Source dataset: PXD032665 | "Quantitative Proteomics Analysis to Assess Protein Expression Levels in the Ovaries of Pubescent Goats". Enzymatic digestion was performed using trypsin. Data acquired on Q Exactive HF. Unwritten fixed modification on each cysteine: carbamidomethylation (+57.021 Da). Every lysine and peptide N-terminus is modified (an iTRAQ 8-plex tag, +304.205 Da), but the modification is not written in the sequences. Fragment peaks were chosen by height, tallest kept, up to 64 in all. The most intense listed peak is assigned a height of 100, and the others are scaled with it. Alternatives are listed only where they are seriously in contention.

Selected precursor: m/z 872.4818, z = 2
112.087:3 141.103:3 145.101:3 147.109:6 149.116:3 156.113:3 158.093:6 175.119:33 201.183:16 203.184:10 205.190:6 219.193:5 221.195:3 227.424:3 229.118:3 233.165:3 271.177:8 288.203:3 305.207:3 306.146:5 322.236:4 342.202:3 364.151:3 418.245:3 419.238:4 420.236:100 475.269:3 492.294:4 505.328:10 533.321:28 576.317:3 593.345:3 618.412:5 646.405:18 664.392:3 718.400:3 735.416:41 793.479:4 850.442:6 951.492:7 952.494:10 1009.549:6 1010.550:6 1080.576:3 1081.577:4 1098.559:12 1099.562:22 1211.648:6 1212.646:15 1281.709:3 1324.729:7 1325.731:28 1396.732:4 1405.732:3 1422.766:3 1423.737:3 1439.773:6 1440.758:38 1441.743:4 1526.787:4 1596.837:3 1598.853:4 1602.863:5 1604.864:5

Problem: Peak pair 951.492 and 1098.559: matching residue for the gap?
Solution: Peak-to-peak difference 147.067; matches phenylalanine (F), residue mass 147.068.

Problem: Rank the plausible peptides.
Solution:
  DLLFTDAATGFLR: firm

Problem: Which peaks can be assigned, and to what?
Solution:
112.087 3 imm(R-NH3)
141.103 3 ?
145.101 3 ?
147.109 6 ?
149.116 3 ?
156.113 3 ?
158.093 6 y1-NH3
175.119 33 y1
201.183 16 ?
203.184 10 ?
205.190 6 ?
219.193 5 ?
221.195 3 ?
227.424 3 ?
229.118 3 ?
233.165 3 ?
271.177 8 y2-NH3
288.203 3 y2
305.207 3 ?
306.146 5 internal TGF
322.236 4 ?
342.202 3 ?
364.151 3 internal FTD
418.245 3 y3-NH3
419.238 4 ?
420.236 100 b1
475.269 3 y4-NH3
492.294 4 y4
505.328 10 a2
533.321 28 b2
576.317 3 y5-NH3
593.345 3 y5
618.412 5 a3
646.405 18 b3
664.392 3 ?
718.400 3 ?
735.416 41 y7
793.479 4 b4
850.442 6 y8
951.492 7 y9
952.494 10 ?
1009.549 6 b6
1010.550 6 b6 M+1
1080.576 3 ?
1081.577 4 ?
1098.559 12 y10
1099.562 22 ?
1211.648 6 y11
1212.646 15 ?
1281.709 3 ?
1324.729 7 y12
1325.731 28 ?
1396.732 4 ?
1405.732 3 ?
1422.766 3 ?
1423.737 3 ?
1439.773 6 ?
1440.758 38 ?
1441.743 4 ?
1526.787 4 ?
1596.837 3 ?
1598.853 4 ?
1602.863 5 ?
1604.864 5 ?

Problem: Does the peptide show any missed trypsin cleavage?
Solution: No site was missed.

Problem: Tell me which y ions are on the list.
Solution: y1, y2, y4, y5, y7, y8, y9, y10, y11 and y12.

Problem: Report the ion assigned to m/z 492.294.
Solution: m/z 492.294 represents y4, namely the last 4 residues (GFLR), charge 1+.

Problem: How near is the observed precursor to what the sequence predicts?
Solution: The expected m/z is 872.4828, making the error -1.1 ppm.